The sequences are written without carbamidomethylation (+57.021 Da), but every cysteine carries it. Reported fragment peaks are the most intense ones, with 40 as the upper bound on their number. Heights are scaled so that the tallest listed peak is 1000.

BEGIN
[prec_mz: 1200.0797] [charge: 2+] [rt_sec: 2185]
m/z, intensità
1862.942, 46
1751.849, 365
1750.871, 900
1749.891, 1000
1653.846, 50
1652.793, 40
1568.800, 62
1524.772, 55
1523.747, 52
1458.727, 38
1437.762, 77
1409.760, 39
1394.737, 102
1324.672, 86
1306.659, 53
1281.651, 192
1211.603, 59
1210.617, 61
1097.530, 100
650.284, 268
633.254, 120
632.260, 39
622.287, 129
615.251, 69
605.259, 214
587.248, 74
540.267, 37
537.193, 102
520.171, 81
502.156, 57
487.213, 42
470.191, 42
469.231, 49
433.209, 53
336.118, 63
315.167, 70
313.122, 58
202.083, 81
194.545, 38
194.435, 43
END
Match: YGDSNLPEEIAIRPTSETIMY - 99%
Monoisotopic mass: 2398.1362 Da; Mass error: +3.6 ppm; Intensity explained: 52%; Backbone bonds with an ion: 10 of 20; Observed mass: 2398.145 Da; Termini: one end was not made by the enzyme
Identified fragments: {"313.122": "y2", "1097.530": "y9", "1210.617": "y10", "1281.651": "y11", "1394.737": "y12", "1652.793": "y14", "1749.891": "y15", "1862.942": "y16", "336.118": "b3", "537.193": "b5", "650.284": "b6", "1458.727": "b13", "520.171": "b5-NH3", "632.260": "b6-H2O", "633.254": "b6-NH3", "622.287": "a6", "202.083": "int(SN)", "315.167": "int(SNL)", "469.231": "int(LPEE)", "540.267": "int(PEEIA)"}

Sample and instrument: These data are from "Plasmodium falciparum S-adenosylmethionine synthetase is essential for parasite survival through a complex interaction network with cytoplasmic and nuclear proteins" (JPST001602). Sample conditions: organism: Plasmodium falciparum; strain: NF54; extract: streptavidin pull-down of biotinylated proteins; method: nanoLC-MS/MS Orbitrap Exploris 480 DDA positive mode. Proteolysis was carried out with trypsin. Ion dissociation was performed by HCD.